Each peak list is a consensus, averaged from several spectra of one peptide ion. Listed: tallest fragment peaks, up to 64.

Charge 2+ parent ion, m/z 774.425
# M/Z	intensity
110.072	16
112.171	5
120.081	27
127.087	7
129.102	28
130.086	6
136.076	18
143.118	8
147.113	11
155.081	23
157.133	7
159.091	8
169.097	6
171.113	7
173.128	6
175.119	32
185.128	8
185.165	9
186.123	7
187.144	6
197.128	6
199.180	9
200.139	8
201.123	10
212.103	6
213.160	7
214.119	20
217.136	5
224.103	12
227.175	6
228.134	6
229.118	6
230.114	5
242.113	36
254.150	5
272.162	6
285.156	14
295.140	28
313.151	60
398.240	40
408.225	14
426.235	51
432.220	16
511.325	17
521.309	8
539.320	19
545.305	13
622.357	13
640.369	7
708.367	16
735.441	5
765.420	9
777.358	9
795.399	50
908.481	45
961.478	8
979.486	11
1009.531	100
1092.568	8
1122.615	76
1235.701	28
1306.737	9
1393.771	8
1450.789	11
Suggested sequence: PGSALLTLSYLGAER
Reliability: 0.99
Chemical formula: C69H114N18O22
Cleavages seen: 12 of 14
Peak labels: 127.087 is a2, 136.076 is immonium Y, 143.118 is int LG-CO, 155.081 is b2, 157.133 is int AL-CO, 171.113 is int LG, 173.128 is int LS-CO, 175.119 is y1, 185.128 is int AL, 199.180 is int LL-CO, 201.123 is int LS, 214.119 is a3, 224.103 is b3-H2O, 227.175 is int LL, 242.113 is b3, 254.150 is int SAL-H2O, 272.162 is int SAL, 285.156 is a4, 295.140 is b4-H2O, 313.151 is b4, 398.240 is a5, 408.225 is b5-H2O, 426.235 is b5, 432.220 is y4, 511.325 is a6, 521.309 is b6-H2O, 539.320 is b6, 545.305 is y5, 622.357 is b7-H2O, 640.369 is b7, 708.367 is y6, 735.441 is b8-H2O, 765.420 is parent-H2O++, 795.399 is y7, 908.481 is y8, 1009.531 is y9, 1122.615 is y10, 1235.701 is y11, 1306.737 is y12, 1393.771 is y13, 1450.789 is y14

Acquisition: Source organism: Escherichia coli. For these spectra the fragmentation method was HCD.